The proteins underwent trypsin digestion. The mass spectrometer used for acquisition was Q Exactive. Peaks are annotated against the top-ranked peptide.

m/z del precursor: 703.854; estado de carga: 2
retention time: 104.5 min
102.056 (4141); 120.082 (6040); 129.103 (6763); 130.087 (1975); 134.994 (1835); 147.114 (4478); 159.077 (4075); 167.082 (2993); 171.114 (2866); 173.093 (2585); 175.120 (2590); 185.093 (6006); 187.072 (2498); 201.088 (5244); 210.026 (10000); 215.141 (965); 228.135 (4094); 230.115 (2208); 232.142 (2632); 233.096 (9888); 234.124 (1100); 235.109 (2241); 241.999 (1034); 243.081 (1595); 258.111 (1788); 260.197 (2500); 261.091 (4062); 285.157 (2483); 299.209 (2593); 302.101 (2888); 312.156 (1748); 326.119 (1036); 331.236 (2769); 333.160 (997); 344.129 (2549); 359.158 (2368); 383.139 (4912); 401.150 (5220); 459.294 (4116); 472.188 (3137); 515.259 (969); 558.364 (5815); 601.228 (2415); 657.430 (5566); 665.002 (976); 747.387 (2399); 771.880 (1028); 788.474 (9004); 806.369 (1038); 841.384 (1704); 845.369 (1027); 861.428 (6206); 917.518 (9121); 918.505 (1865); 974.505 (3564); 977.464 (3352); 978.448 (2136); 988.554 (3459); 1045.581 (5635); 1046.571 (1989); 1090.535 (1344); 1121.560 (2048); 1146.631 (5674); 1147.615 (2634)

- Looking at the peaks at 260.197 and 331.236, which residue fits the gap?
  The separation is 71.039, consistent with alanine (A) at residue mass 71.037.

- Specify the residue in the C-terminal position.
  The residue is lysine (K).

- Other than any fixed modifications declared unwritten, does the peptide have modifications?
  Modifications to report: none.

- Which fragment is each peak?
  y1 +K (147.114) | y2 +L (260.197) | y3 +A (331.236) | y4 +Q (459.294) | y5 +V (558.364) | y6 +V (657.430) | y7 +M (788.474) | y8 +E (917.518) | y9 +A (988.554) | y10 +G (1045.581) | y11 +T (1146.631) | b2 +EM (261.091) | y1-H2O (129.103) | y1-NH3 (130.087) | b2-H2O (243.081) | b3-H2O (344.129) | b4-H2O (401.150) | b5-H2O (472.188) | b6-H2O (601.228) | a1 (102.056) | a2 (233.096) | int TG (159.077) | int AE-CO (173.093) | int AE (201.088) | int VQ (228.135) | int TGA (230.115) | int GAE (258.111) | int TGAE (359.158)

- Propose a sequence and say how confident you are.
    EMTGAEMVVQALK [99%]

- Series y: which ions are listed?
  y1, y2, y3, y4, y5, y6, y7, y8, y9, y10 and y11.

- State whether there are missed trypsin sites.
  Count: 0.

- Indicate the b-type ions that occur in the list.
  b2.